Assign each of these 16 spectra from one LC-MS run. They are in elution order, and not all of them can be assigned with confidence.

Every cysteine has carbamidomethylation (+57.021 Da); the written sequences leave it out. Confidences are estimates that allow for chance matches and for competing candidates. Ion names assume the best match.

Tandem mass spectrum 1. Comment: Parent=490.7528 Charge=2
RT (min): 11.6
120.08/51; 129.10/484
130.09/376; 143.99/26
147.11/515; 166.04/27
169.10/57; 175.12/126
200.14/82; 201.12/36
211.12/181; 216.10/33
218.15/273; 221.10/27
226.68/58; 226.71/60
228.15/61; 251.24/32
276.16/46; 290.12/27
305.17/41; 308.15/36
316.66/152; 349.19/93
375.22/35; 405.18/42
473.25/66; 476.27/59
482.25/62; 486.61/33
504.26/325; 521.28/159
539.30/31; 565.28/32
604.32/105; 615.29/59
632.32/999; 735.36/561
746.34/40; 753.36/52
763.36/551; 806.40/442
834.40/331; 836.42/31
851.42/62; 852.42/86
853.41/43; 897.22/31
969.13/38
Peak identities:
147.11 y1 +K
218.15 y2 +A
349.19 y3 +M
753.36 y6 +FEQ
228.15 b2 +AR
504.26 b4 +FE
632.32 b5 +Q
316.66 b5++
763.36 b6 +M
834.40 b7 +A
129.10 y1-H2O
130.09 y1-NH3
200.14 y2-H2O
201.12 y2-NH3
211.12 b2-NH3
615.29 b5-NH3
308.15 b5-NH3++
746.34 b6-NH3
476.27 a4
604.32 a5
735.36 a6
806.40 a7
405.18 int(FEQ)
120.08 immonium F
Best hit: ARFEQMAK
Confidence: firm, 99%
Calculated mass: 979.4909 Da
From protein: Nexilin (NEXN, Q0ZGT2)
Residues whose order the peaks leave open: A1-R2, F3-E4

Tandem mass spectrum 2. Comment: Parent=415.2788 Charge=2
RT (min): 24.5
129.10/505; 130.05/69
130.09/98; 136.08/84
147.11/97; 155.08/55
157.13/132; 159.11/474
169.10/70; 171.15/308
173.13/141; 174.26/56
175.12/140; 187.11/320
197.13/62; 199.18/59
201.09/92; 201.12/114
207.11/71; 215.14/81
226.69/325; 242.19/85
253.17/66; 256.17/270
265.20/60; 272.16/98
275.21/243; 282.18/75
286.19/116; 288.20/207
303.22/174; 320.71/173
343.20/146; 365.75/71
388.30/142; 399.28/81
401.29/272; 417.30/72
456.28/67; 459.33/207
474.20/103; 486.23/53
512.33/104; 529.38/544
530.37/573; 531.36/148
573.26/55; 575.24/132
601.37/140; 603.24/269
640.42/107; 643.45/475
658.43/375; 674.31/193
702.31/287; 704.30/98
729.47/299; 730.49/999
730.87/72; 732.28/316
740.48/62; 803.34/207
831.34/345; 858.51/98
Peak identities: -
Best hit: no peptide assigned

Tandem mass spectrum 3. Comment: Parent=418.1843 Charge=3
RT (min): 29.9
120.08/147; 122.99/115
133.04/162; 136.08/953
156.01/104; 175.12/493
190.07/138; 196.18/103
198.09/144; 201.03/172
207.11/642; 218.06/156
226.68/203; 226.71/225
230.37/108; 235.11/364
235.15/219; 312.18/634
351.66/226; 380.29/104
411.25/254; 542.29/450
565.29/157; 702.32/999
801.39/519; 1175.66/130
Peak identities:
175.12 y1 +R
312.18 y2 +H
411.25 y3 +V
542.29 y4 +M
702.32 y5 +C
351.66 y5++
801.39 y6 +V
218.06 b2 +GC
190.07 a2
207.11 int(AY-CO)
235.11 int(AY)
133.04 immonium C(cam)
136.08 immonium Y
Best hit: GCAYVCMVHR
Confidence: firm, 99%
Calculated mass: 1251.5311 Da
From protein: SR-related and CTD-associated factor 8 (SCAF8, Q9UPN6)
Residues whose order the peaks leave open: G1-C2, A3-Y4

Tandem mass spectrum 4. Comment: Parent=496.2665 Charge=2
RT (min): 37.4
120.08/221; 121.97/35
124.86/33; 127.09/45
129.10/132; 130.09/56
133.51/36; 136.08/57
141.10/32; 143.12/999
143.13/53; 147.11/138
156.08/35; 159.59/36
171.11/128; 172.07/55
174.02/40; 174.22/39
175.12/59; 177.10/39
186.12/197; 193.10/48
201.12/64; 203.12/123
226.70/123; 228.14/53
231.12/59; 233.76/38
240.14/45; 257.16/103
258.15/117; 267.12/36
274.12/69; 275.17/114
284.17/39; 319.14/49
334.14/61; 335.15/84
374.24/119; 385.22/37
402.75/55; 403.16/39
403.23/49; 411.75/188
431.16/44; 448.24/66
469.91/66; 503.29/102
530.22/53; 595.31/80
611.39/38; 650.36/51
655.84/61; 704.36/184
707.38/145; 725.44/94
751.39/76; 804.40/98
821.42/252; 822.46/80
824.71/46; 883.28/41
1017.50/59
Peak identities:
147.11 y1 +K
275.17 y2 +Q
374.24 y3 +V
503.29 y4 +E
650.36 y5 +F
707.38 y6 +G
821.42 y7 +N
171.11 b2 +GI
129.10 y1-H2O
130.09 y1-NH3
258.15 y2-NH3
804.40 y7-NH3
143.12 a2
257.16 a3
172.07 int(NG)
228.14 int(IN)
319.14 int(NGF)
334.14 int(GFE)
120.08 immonium F
Best hit: GINGFEVQK
Confidence: good, 90%
Calculated mass: 990.5134 Da
From protein: tRNA wybutosine-synthesizing protein 3 homolog (TYW3, Q6IPR3)
Residues whose order the peaks leave open: G1-I2

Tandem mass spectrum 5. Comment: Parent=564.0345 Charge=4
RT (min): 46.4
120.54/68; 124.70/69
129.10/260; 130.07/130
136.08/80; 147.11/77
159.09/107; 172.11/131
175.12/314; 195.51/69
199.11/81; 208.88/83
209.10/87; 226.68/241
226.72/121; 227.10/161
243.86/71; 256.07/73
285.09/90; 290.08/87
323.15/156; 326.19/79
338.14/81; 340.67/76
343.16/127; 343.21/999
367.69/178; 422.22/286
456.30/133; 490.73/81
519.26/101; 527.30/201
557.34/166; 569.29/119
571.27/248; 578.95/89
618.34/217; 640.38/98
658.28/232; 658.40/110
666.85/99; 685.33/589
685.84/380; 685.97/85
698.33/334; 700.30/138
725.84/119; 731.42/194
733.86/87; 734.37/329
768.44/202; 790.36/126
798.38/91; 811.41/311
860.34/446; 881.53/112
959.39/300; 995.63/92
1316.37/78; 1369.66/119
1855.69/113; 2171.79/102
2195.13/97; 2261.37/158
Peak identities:
175.12 y1 +R
343.21 y3 +PA
172.11 y3++
456.30 y4 +L
557.34 y5 +T
658.40 y6 +T
571.27 b10++
1369.66 b12 +VE
685.33 b12++
733.86 b13++ +P
798.38 b14++ +E
326.19 y3-NH3
640.38 y6-H2O
Best hit: KGVSTLCEEHVEPETTLPAR
Confidence: good, 90%
Calculated mass: 2252.1107 Da
From protein: Lysine-rich nucleolar protein 1 (KNOP1, Q1ED39)
Residues whose order the peaks leave open: K1-H10, V11-E12, P18-A19
Likely co-fragmented peptide: LREQLQLLEEQHR (3+, m/z 564.64): b4 527.30, y4 569.29, y5 698.33, b6 768.44, y6 811.41, b7 881.53

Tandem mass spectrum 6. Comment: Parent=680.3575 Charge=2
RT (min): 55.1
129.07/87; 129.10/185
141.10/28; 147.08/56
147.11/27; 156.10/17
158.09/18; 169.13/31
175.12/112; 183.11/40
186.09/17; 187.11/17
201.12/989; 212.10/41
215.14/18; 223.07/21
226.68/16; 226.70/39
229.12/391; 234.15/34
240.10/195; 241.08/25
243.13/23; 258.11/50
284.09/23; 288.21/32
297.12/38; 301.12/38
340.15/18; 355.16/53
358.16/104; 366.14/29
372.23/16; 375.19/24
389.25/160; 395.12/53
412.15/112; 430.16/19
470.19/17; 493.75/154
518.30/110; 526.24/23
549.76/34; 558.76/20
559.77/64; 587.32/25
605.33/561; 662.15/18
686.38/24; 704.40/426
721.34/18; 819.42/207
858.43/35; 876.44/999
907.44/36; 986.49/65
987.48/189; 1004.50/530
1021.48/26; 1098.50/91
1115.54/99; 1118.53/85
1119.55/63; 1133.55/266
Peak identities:
147.11 y1 +K
234.15 y2 +S
907.44 y7
1021.48 y8 +N
1118.53 y9 +P
559.77 y9++
129.10 y1-H2O
Best hit: KLPNWQMEVSK
Confidence: tentative, 55%
Likely co-fragmented peptide: DLEQGDVSETIR (2+, m/z 681.33): y1 175.12, b2 229.12, y2 288.21, b3 358.16, y3 389.25, y4 518.30, y5 605.33, y6 704.40, y7 819.42, y8 876.44, y9 1004.50, y10 1133.55

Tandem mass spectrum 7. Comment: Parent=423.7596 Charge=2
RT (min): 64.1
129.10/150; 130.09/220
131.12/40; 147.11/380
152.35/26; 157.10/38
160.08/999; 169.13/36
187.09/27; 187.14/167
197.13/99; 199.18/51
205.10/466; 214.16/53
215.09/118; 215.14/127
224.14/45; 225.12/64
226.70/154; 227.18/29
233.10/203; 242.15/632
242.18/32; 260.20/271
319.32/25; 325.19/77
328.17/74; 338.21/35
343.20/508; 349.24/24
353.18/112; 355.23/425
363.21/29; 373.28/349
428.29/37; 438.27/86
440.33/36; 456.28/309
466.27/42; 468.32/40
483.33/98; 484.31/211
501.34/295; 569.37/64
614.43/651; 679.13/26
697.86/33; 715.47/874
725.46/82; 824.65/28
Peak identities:
147.11 y1 +K
260.20 y2 +I
373.28 y3 +L
501.34 y4 +Q
614.43 y5 +L
715.47 y6 +T
233.10 b2 +MT
129.10 y1-H2O
130.09 y1-NH3
483.33 y4-H2O
484.31 y4-NH3
215.09 b2-H2O
328.17 b3-H2O
205.10 a2
187.14 int(TL-CO)
197.13 int(TL-H2O)
199.18 int(LI-CO)
214.16 int(LQ-CO)
215.14 int(TL)
227.18 int(LI)
242.15 int(LQ)
325.19 int(TLQ-H2O)
343.20 int(TLQ)
355.23 int(LQL)
456.28 int(TLQL)
468.32 int(LQLI)
Best hit: MTLQLIK
Confidence: firm, 98%
Calculated mass: 845.5045 Da
From protein: Suppressor of SWI4 1 homolog (PPAN, Q9NQ55)
Residues whose order the peaks leave open: none

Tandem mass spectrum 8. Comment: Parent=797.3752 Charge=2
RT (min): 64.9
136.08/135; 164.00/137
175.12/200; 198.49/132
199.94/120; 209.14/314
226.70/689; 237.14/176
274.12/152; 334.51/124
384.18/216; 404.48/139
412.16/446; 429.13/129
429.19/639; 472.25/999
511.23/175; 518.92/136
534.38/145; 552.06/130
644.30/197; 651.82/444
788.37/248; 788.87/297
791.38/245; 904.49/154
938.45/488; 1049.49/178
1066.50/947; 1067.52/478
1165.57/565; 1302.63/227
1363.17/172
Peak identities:
175.12 y1 +R
472.25 y4 +APE
644.30 y6 +GD
791.38 y7 +F
938.45 y8 +F
1066.50 y9 +Q
1165.57 y10 +V
1302.63 y11 +H
651.82 y11++
429.19 b3 +QYH
274.12 b2-H2O
412.16 b3-NH3
511.23 b4-NH3
788.37 precursor-H2O++
788.87 precursor-NH3++
209.14 int(HV-CO)
237.14 int(HV)
136.08 immonium Y
Best hit: QYHVQFFGDAPER
Confidence: firm, 99%
Calculated mass: 1592.7372 Da
From protein: Histone-lysine N-methyltransferase NSD2 (NSD2, O96028)
Residues whose order the peaks leave open: Q1-Y2, G8-D9, A10-E12

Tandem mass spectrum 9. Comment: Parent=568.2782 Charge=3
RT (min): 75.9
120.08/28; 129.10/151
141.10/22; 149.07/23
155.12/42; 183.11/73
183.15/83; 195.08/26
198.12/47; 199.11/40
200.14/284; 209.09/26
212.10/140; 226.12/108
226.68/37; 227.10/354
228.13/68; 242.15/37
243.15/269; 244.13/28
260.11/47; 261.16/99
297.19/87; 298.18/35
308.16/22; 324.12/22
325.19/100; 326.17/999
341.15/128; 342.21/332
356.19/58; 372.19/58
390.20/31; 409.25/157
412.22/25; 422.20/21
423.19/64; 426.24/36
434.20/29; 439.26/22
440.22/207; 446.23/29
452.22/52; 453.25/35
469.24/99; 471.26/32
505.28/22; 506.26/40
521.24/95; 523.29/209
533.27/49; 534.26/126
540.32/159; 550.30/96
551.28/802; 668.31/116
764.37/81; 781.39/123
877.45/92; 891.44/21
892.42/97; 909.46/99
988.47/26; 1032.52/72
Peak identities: -
Best hit: none found
Part of the spectrum fits: NLQLFMENK (2+, m/z 568.79): b2 228.13, y2 261.16, b3 356.19, y3 390.20, y4 521.24, y5 668.31, y6 781.39

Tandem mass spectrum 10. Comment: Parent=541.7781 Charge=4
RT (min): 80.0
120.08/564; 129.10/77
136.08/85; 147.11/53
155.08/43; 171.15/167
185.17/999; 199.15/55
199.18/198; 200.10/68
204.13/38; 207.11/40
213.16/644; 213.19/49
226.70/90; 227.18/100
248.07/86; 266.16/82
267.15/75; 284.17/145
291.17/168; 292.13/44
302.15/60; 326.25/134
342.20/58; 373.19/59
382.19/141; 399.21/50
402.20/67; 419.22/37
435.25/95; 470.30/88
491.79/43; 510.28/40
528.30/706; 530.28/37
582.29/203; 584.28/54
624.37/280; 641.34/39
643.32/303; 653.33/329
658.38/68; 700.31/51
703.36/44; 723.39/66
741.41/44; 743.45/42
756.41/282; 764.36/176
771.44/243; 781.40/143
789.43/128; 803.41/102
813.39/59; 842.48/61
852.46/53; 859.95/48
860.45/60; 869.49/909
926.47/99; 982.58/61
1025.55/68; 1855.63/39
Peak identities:
399.21 y3 +HSR
700.31 y6 +GED
813.39 y7 +I
926.47 y8 +I
1025.55 y9 +V
703.36 y13++
803.41 y15++ +AE
859.95 y16++ +L
199.15 b2 +VV
382.19 y3-NH3
171.15 a2
Best hit: VVSCLAEGVSHVIIGEDHSR
Confidence: good, 90%
Calculated mass: 2163.0743 Da
From protein: DNA ligase 4 (LIG4, P49917)
Residues whose order the peaks leave open: S3-C4, A6-E7, G8-H11, G15-D17, H18-R20

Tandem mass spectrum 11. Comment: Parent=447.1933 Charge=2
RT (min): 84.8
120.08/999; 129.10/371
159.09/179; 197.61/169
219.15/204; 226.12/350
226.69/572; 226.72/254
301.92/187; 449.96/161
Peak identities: -
Best hit: not identified

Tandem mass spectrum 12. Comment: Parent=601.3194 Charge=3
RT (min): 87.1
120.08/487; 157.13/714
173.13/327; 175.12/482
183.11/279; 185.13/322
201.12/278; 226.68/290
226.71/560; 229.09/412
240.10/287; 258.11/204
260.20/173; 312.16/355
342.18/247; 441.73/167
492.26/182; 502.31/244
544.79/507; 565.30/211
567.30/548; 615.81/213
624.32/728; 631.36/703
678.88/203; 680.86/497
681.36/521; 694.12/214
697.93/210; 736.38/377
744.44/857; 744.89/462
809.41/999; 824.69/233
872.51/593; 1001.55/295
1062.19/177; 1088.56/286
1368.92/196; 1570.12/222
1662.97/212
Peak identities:
175.12 y1 +R
567.30 y10++
624.32 y11++ +N
680.86 y12++ +L
744.89 y13++ +Q
809.41 y14++ +E
185.13 b2 +AL
615.81 y11-NH3++
736.38 y13-NH3++
157.13 a2
120.08 immonium F
681.36 y12++ iso1
Best hit: ALEQLNGFELAGRPMR
Confidence: good, 90%
Calculated mass: 1800.9305 Da
From protein: Probable RNA-binding protein 23 (RBM23, Q86U06)
Residues whose order the peaks leave open: A1-L2, G7-M15

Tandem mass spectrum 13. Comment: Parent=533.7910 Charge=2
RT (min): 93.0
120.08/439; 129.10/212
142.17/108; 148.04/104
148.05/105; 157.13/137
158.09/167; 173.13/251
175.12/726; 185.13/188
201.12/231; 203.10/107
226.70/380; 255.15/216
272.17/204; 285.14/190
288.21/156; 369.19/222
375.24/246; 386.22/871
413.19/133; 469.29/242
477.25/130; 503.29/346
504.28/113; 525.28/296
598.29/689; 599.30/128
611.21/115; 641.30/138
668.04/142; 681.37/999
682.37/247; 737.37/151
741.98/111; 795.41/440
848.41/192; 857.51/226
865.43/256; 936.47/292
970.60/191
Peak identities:
175.12 y1 +R
272.17 y2 +P
386.22 y3 +N
681.37 b7
795.41 b8 +N
158.09 y1-NH3
255.15 y2-NH3
369.19 y3-NH3
525.28 precursor-NH3++
Best hit: SVPRGPSNPR
Confidence: tentative, 40%

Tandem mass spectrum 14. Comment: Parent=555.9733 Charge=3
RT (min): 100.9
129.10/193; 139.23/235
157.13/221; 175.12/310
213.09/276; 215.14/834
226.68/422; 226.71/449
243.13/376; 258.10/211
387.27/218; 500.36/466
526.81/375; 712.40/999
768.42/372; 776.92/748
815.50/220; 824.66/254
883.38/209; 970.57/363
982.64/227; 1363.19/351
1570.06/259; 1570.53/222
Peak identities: -
Best hit: unassigned

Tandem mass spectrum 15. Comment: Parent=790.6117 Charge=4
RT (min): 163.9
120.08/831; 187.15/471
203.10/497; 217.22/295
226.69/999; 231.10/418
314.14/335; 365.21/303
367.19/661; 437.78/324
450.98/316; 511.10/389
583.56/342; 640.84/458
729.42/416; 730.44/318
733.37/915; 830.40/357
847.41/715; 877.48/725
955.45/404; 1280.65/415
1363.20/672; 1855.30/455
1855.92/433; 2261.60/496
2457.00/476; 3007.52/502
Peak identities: -
Best hit: no peptide assigned

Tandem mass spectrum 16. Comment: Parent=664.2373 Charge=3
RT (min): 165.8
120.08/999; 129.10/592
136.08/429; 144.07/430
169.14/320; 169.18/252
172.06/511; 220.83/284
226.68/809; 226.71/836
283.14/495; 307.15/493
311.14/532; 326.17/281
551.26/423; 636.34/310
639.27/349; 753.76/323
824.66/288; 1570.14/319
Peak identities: -
Best hit: unknown

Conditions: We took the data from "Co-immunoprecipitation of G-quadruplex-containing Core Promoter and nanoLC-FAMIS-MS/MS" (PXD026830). In terms of species, the sample is from Homo sapiens. Sample details: strain: HEK293T; material: nuclear extract; extract: pull-down with biotinylated G4-containing core promoter DNA; treatment: vehicle (DMSO). The digestion used trypsin. These are HCD spectra acquired on Orbitrap Exploris 480.